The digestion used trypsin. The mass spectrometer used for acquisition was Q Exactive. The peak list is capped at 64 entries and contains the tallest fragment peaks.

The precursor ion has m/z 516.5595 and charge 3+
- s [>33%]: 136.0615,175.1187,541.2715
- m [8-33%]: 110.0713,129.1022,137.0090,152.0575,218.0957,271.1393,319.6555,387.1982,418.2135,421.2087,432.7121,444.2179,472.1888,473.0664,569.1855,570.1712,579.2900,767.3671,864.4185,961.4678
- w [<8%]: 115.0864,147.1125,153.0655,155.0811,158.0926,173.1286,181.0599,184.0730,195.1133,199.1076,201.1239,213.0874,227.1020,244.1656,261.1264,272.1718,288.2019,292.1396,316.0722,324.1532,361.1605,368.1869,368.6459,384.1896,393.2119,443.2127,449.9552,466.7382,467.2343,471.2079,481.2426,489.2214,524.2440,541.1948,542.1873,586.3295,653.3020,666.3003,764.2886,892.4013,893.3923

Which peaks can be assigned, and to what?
[(541.2715, "y(5)"), (175.1187, "y(1)"), (110.0713, "imm. H"), (432.7121, "y(8)^2+"), (767.3671, "y(7)"), (444.2179, "y(4)"), (271.1393, "y(5)^2+"), (421.2087, "internal PPPE"), (570.1712, "b(5)-NH3"), (864.4185, "y(8)"), (961.4678, "y(9)"), (569.1855, "b(5)-H2O"), (387.1982, "y(3)"), (481.2426, "y(9)^2+"), (195.1133, "internal PP"), (227.1020, "internal PE"), (292.1396, "internal PGH"), (524.2440, "y(5)-NH3"), (324.1532, "internal PPE"), (384.1896, "y(7)^2+"), (155.0811, "internal PG"), (158.0926, "y(1)-NH3"), (199.1076, "internal PE-CO"), (213.0874, "internal PD"), (489.2214, "b(5)-H3PO4")]

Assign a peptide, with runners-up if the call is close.
QS[Phospho]PGHPPPEPGPDR
Estimated confidence: firm
Also possible: none in contention

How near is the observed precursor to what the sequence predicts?
Compared with the calculated m/z (516.5595), the error amounts to +0.1 ppm.

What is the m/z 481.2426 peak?
What appears at m/z 481.2426 is y(9)^2+, namely the last 9 residues (PPPEPGPDR), charge 2+.

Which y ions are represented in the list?
y1, y3, y4, y5, y7, y8 and y9.